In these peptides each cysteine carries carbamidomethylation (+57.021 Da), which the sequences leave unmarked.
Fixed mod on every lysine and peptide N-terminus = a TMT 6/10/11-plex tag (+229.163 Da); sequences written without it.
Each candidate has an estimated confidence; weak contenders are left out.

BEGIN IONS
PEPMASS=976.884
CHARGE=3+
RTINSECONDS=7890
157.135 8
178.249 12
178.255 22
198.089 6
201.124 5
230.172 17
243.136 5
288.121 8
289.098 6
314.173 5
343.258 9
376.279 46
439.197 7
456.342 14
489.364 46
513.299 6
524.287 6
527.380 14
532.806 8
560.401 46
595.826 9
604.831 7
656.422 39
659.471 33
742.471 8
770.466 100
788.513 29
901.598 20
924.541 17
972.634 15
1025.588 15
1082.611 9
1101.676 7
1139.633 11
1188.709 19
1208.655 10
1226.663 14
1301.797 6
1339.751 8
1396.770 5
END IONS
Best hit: ILAENPGTGGSLGCAISEAIEVALK
ID confidence: 99%
Mods: only the fixed ones
Chemical formula: C122[13C]8H220N30[15N]2O41S
Calculated monoisotopic mass: 2927.6044 Da
Matched intensity: 87%
Backbone bonds with an ion: 22 of 24
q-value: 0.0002
Protein match: tryptophan synthase (Dhaf_0861, B8FX38)
Organism: Desulfitobacterium hafniense
Stretches of unproven order: P6-G7, C14-A15
Peak annotations: 201.124: int. SL; 230.172: cleaved tag; 243.136: int. IE; 288.121: int. SEA; 289.098: int. GCA; 314.173: int. LAE; 343.258: b1; 376.279: y1; 456.342: b2; 489.364: y2; 527.380: b3; 560.401: y3; 656.422: b4; 659.471: y4; 742.471: a5; 770.466: b5; 788.513: y5; 901.598: y6; 924.541: b7; 972.634: y7; 1025.588: b8; 1082.611: b9; 1101.676: y8; 1139.633: b10; 1188.709: y9; 1208.655: b11-H2O; 1226.663: b11; 1301.797: y10; 1339.751: b12; 1396.770: b13

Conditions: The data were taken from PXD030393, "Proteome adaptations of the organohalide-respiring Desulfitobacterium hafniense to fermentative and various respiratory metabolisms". Species: Desulfitobacterium hafniense DCB-2. Recorded for this sample: strain: DCB-2; material: cells; extract: OFF-Gel peptide fraction; fraction: 01. Protein cleavage by trypsin. How were the spectra acquired? On Orbitrap Fusion Lumos, using HCD.